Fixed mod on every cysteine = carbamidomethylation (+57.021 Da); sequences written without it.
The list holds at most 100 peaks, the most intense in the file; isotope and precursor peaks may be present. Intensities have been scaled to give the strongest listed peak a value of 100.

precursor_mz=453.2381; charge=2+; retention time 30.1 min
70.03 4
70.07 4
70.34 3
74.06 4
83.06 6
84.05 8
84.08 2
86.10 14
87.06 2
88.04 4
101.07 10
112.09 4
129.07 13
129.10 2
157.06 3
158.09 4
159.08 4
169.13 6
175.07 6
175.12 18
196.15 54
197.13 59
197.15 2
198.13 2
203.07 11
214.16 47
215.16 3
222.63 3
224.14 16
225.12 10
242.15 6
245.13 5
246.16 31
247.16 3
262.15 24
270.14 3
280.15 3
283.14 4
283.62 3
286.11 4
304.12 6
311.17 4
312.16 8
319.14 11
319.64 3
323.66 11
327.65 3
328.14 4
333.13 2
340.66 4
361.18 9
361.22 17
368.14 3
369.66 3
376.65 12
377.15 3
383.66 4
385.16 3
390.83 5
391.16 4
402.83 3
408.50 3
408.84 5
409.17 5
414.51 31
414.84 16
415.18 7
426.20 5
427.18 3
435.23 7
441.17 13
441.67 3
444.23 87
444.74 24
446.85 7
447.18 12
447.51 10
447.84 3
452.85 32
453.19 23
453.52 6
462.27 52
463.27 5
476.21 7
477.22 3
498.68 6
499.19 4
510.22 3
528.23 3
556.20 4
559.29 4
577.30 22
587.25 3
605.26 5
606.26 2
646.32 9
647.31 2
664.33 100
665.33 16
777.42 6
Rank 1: QISDTVSR
Confidence in the match: almost certain
Mods: none | Molecular formula: C36H64N12O15 | Monoisotopic mass: 904.4614 Da | Error: +0.3 ppm | Explained intensity: 53% | Bonds covered: 7 of 7 | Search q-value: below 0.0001
What each peak is:
m/z 74.06: immonium T
m/z 84.05: immonium Q-NH3
m/z 86.10: immonium L/I
m/z 88.04: immonium D
m/z 101.07: a1
m/z 112.09: immonium R-NH3
m/z 158.09: y1-NH3
m/z 175.07: internal-SD-CO
m/z 175.12: y1
m/z 203.07: internal-SD
m/z 214.16: a2
m/z 215.16: a2 isotope
m/z 222.63: y4-H2O++
m/z 224.14: b2-H2O
m/z 225.12: b2-NH3
m/z 242.15: b2
m/z 245.13: y2-NH3
m/z 262.15: y2
m/z 280.15: y5-H2O++
m/z 286.11: internal-SDT-H2O
m/z 304.12: internal-SDT
m/z 311.17: b3-H2O
m/z 312.16: b3-NH3
m/z 323.66: y6-H2O++
m/z 361.22: y3
m/z 426.20: b4-H2O
m/z 444.23: precursor-H2O++
m/z 444.74: precursor-H2O++ isotope
m/z 462.27: y4
m/z 463.27: y4 isotope
m/z 528.23: b5-NH3
m/z 577.30: y5
m/z 646.32: y6-H2O
m/z 647.31: y6-NH3
m/z 664.33: y6
m/z 665.33: y6 isotope
m/z 777.42: y7

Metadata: Peptides were produced with trypsin as the protease. Instrument = Q Exactive.